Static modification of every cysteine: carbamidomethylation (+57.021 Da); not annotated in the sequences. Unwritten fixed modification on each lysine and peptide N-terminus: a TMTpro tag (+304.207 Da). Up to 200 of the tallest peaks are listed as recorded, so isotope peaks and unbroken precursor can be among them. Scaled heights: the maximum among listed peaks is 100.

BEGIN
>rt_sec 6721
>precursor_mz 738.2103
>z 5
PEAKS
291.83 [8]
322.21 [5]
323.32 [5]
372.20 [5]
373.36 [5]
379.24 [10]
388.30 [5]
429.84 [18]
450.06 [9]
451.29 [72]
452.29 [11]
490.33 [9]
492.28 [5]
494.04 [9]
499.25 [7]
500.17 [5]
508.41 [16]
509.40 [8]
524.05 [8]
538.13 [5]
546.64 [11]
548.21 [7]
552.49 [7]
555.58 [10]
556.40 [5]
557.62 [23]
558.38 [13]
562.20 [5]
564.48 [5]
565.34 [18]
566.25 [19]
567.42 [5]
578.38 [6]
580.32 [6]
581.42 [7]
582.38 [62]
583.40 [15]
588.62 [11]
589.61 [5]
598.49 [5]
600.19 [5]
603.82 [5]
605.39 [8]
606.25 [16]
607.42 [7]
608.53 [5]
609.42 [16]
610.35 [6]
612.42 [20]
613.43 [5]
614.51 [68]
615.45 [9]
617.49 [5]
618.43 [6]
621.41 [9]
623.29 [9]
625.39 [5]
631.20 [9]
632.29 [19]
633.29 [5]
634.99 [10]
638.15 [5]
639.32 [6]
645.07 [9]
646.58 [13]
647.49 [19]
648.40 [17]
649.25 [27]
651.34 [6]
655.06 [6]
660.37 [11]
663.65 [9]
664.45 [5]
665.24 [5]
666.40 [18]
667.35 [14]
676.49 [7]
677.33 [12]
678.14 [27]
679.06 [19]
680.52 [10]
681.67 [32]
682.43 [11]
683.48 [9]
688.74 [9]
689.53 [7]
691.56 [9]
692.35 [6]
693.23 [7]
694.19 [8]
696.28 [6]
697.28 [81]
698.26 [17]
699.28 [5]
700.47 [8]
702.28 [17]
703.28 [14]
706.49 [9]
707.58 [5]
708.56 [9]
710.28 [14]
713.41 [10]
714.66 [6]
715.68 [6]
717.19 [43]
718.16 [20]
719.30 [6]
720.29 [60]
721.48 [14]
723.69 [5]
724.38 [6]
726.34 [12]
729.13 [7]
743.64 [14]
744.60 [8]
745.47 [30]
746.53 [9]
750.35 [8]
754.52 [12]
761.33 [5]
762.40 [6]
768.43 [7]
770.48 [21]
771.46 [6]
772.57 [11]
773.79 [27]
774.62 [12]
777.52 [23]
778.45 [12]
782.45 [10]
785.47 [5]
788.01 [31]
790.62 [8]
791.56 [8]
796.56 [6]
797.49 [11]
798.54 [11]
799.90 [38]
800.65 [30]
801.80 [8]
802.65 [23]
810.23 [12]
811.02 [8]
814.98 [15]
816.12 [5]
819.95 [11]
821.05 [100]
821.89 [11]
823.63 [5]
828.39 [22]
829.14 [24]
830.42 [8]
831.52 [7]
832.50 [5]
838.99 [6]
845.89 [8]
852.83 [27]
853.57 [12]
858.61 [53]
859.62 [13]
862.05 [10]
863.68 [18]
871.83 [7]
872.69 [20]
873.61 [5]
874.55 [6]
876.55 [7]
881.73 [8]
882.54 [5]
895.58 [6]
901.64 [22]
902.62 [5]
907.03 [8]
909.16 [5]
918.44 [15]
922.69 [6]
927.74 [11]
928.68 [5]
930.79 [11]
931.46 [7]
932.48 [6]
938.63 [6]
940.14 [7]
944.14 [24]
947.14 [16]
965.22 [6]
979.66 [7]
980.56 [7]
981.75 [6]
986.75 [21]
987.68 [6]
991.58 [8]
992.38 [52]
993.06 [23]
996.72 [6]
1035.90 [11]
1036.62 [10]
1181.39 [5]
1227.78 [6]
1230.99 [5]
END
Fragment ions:
| m/z | ion |
|---|---|
| 451.29 | y1 +K |
| 582.38 | y2 +M |
| 713.41 | y3 +M |
| 770.48 | y4 +G |
| 697.28 | y14^3 |
| 821.05 | y17^3 +EEL |
| 632.29 | b3 +IDV |
| 745.47 | b4 +L |
| 858.61 | b5 +L |
| 986.75 | b6 +Q |
| 452.29 | y1 M+1 |
| 583.40 | y2 M+1 |
| 633.29 | b3 M+1 |
| 746.53 | b4 M+1 |
| 771.46 | y4 M+1 |
| 859.62 | b5 M+1 |
| 987.68 | b6 M+1 |
Ranking: {"IDVLLQQIEELGSEGKVEEAQGMMK": "99%"}
Elemental formula: C142[13C]21H275N33[15N]6O51S2; Bond coverage: 10 of 24; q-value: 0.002; Source protein: Luc7-like protein 3 (LUC7L3, O95232); Protein's organism: Homo sapiens

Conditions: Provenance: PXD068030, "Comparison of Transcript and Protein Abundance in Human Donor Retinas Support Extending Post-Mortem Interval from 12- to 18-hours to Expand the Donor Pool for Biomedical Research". The sample was prepared from Homo sapiens. Sample conditions: material: retina (macular punch inferior to fovea); mixed in multiplex: post-mortem interval 12 h and 18 h, 7 donors; fraction: high pH fraction 33% acetonitrile. Enzymatic digestion was performed using trypsin. These are CID spectra acquired on Orbitrap Eclipse. Low-resolution MS/MS; allow 0.5 m/z on fragment masses.